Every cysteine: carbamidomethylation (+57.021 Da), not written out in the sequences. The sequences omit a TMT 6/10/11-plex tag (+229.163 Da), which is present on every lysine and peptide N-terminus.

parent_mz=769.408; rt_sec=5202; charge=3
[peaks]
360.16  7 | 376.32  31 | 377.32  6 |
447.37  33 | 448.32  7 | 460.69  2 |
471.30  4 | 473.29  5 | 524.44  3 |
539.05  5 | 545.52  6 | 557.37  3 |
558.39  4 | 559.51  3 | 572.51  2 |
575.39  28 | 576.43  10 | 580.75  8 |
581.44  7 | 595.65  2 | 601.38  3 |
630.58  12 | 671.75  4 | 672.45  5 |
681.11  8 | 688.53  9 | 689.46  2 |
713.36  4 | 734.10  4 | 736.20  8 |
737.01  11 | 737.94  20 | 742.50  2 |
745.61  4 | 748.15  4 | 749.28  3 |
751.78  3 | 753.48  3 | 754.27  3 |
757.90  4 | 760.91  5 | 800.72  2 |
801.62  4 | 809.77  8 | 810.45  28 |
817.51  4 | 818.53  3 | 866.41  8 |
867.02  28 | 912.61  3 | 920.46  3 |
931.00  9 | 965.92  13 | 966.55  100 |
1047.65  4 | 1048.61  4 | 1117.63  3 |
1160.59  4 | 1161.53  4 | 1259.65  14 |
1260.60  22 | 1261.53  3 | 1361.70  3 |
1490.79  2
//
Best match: AGINQNM[+15.9949]DAVTEELQAK
Assignment confidence: 99%
Other possibilities: none close
PTMs: oxidation on M7
Molecular formula: C91[13C]8H166N24[15N]2O34S
Theoretical neutral mass: 2305.1990 Da
Explained intensity: 35%
Taxon: Homo sapiens
Observed mass: 2305.202 Da
Peak identities: 447.37 = y(2); 376.32 = y(1); 575.39 = y(3); 1259.65 = b(10); 965.92 = b(16) 2+; 630.58 = b(10) 2+; 576.43 = y(3) M+1; 688.53 = y(4); 866.41 = b(14) 2+; 448.32 = y(2) M+1; 377.32 = y(1) M+1; 1047.65 = y(7); 713.36 = b(5); 817.51 = y(5); 1160.59 = b(9); 471.30 = b(3); 558.39 = y(3)-NH3; 524.44 = y(7) 2+; 689.46 = y(4) M+1

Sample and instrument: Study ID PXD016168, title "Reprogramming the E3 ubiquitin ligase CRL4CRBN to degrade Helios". This one is from Homo sapiens. Sample conditions: run type: fraction series; strain: Jurkat; material: cells; health: T-cell acute lymphoblastic leukemia cell line; time: 4 hours; tmt channels: vehicle (DMSO) x3, ALV1 1 µM, ALV2 1 µM; fraction: 9. Protein cleavage by trypsin. The spectra come from Orbitrap Fusion Lumos, and fragmentation was by CID. Fragment m/z values are accurate only to about 0.5.